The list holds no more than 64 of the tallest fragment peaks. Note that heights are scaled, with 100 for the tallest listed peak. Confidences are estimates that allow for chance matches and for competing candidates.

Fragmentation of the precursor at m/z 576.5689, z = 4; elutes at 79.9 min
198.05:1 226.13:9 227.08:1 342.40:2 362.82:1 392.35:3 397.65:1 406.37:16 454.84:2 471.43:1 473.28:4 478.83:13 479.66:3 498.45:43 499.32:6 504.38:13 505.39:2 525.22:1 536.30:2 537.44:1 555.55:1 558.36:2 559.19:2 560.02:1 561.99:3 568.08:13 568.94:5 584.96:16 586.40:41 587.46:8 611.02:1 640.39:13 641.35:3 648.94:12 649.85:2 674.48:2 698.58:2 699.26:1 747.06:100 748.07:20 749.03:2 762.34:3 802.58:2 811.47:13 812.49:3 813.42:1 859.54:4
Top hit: DK[+229.1629]LPQPVQPDPVSHC[+57.0215]K[+229.1629]
Match confidence: 0.99
Elemental formula: C96[13C]8H169N25[15N]2O29S
Monoisotopic mass: 2302.2509 Da
Cleavages seen: 7 of 15
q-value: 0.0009
Protein match: Integrin beta-1 (ITGB1, P05556)
Position in protein: 677-692
Organism: Homo sapiens
Measured neutral mass: 2302.246 Da
Peak assignments:
198.05:1 [?] 226.13:9 [?] 227.08:1 [?] 342.40:2 [?] 362.82:1 [?] 392.35:3 [?] 397.65:1 [?] 406.37:16 [b5^2] 454.84:2 [b6^2] 471.43:1 [?] 473.28:4 [b2] 478.83:13 [y6^2] 479.66:3 [?] 498.45:43 [y11^3] 499.32:6 [?] 504.38:13 [b7^2] 505.39:2 [?] 525.22:1 [?] 536.30:2 [?] 537.44:1 [?] 555.55:1 [?] 558.36:2 [a3] 559.19:2 [?] 560.02:1 [?] 561.99:3 [?] 568.08:13 [?] 568.94:5 [?] 584.96:16 [y8^2] 586.40:41 [b3] 587.46:8 [b3 M+1] 611.02:1 [?] 640.39:13 [?] 641.35:3 [?] 648.94:12 [y9^2] 649.85:2 [?] 674.48:2 [?] 698.58:2 [y10^2] 699.26:1 [?] 747.06:100 [y11^2] 748.07:20 [?] 749.03:2 [?] 762.34:3 [?] 802.58:2 [?] 811.47:13 [b5] 812.49:3 [b5 M+1] 813.42:1 [?] 859.54:4 [?]

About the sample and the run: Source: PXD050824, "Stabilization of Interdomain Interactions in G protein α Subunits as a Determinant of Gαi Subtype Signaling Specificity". The origin of the sample is Homo sapiens. Peptides were produced with trypsin as the protease. The fragmentation method was CID, and the measurements were made on Orbitrap Fusion. Fragment tolerance: 0.5 m/z.